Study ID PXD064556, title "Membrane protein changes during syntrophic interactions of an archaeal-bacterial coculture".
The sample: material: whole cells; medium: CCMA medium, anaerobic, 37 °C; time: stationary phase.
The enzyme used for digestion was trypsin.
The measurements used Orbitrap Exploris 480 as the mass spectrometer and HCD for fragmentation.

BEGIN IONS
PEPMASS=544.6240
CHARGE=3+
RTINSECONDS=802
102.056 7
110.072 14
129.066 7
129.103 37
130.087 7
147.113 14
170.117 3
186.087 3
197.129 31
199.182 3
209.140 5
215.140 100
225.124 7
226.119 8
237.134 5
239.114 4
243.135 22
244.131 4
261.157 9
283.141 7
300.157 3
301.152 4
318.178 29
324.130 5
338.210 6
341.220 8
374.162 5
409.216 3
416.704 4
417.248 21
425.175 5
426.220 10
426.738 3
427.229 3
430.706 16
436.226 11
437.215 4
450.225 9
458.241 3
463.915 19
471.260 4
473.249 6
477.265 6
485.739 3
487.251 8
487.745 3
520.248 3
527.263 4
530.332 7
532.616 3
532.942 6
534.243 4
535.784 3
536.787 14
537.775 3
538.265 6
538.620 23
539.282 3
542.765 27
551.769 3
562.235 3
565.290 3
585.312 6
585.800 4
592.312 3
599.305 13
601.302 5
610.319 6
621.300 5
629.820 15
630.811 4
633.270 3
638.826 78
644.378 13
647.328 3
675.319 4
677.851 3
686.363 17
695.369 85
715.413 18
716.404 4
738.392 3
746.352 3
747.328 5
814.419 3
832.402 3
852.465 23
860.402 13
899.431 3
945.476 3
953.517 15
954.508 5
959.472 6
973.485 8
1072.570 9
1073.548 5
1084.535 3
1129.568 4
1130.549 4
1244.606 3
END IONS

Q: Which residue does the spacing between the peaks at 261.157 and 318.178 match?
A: Here the gap is 57.021, a match for glycine (G) with its residue mass of 57.021.

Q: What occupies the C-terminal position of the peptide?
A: Residue: lysine (K).

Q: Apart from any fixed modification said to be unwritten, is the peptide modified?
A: No, none to report.

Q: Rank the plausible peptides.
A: EILGEHTHANIVGNK
Confidence in the match: 0.99

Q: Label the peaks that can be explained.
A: 147.113: y1, 261.157: y2, 318.178: y3, 417.248: y4, 530.332: y5, 644.378: y6, 715.413: y7, 852.465: y8, 426.738: y8^2, 953.517: y9, 477.265: y9^2, 610.319: y11^2, 638.826: y12^2, 426.220: y12^3, 695.369: y13^2, 463.915: y13^3, 243.135: b2, 551.769: b10^2, 686.363: b13^2, 129.103: y1-18, 130.087: y1-17, 244.131: y2-17, 301.152: y3-17, 1072.570: y10-18, 1073.548: y10-17, 536.787: y10-18^2, 629.820: y12-18^2, 225.124: b2-18, 338.210: b3-18, 899.431: b8-18, 450.225: b8-18^2, 485.739: b9-18^2, 542.765: b10-18^2, 599.305: b11-18^2, 677.851: b13-17^2, 102.056: a1, 215.140: a2, 538.620: prec-18^3, 186.087: int AN, 239.114: int HT, 300.157: int LGE, 324.130: int GEH, 437.215: int LGEH, 110.072: imm(H)